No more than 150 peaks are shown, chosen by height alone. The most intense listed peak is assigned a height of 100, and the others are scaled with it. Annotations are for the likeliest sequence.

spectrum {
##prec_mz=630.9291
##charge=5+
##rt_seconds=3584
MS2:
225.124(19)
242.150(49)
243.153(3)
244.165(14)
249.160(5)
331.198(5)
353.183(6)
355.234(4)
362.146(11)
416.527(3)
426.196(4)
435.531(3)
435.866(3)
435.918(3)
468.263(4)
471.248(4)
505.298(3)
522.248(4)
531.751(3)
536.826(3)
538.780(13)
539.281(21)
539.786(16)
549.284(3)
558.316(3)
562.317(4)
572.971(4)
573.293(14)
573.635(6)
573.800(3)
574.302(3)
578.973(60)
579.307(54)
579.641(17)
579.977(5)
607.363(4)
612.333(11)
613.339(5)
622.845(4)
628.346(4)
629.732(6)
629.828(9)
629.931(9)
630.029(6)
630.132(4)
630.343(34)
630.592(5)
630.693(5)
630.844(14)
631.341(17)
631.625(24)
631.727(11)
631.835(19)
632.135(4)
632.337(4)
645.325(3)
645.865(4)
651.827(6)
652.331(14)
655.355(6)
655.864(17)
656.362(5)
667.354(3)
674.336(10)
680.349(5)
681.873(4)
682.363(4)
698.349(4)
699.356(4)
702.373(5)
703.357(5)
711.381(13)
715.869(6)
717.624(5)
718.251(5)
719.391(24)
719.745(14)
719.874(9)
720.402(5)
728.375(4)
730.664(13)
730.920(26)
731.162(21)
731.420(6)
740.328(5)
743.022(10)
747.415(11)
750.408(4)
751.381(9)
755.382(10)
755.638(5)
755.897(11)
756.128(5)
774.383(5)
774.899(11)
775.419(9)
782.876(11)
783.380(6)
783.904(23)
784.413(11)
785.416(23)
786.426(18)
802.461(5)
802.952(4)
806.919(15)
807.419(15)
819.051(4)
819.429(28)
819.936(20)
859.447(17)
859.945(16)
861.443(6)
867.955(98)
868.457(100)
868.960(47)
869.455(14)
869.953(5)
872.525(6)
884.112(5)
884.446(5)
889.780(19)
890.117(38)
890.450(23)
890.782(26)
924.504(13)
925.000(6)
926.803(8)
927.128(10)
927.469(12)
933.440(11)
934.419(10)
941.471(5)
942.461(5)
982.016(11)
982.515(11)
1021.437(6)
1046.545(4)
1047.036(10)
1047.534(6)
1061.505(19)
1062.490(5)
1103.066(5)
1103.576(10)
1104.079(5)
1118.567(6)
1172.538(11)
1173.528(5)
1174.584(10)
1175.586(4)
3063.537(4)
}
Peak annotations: 225.124: b2-NH3 | 242.150: b2 | 243.153: b2 M+1 | 355.234: b3 | 426.196: internal PAEQ | 471.248: internal LEDL | 505.298: y9(2+) | 562.317: y10(2+) | 578.973: y15(3+) | 579.307: y15(3+) M+1 | 579.641: y15(3+) M+2 | 579.977: y15(3+) M+3 | 651.827: b11(2+) | 652.331: b11(2+) M+1 | 655.355: y11(2+) | 719.391: y12(2+) | 774.899: y13-H2O(2+) | 783.904: y13(2+) | 784.413: y13(2+) M+1 | 819.429: y14(2+) | 819.936: y14(2+) M+1 | 859.447: y15-NH3(2+) | 859.945: y15-NH3(2+) M+1 | 867.955: y15(2+) | 868.457: y15(2+) M+1 | 868.960: y15(2+) M+2 | 869.455: y15(2+) M+3 | 872.525: y8 | 889.780: y23(3+) | 890.117: y23(3+) M+1 | 890.450: y23(3+) M+2 | 890.782: y23(3+) M+3 | 924.504: y16(2+) | 925.000: y16(2+) M+1 | 982.016: y17(2+) | 982.515: y17(2+) M+1 | 1046.545: y18(2+) | 1062.490: b18-NH3(2+) | 1103.066: y19(2+) | 1103.576: y19(2+) M+1 | 1104.079: y19(2+) M+2
Candidates, best first:
1. IQLQSC(cam)SKLEDLPAEQWNHATVRNALK as its M+1 isotope: high
PTMs: carbamidomethylation on C6 | Formula: C136H221N41O43S | Intensity explained: 48% | Protein: DNA-binding protein SATB2 (SATB2, Q9UPW6)

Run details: The sample derives from Homo sapiens. Sample details: strain: U2OS; treatment: untreated; time: 0 h; extract: His10-SUMO-2 conjugate purification (denaturing). The protease used was trypsin. Acquired with HCD fragmentation.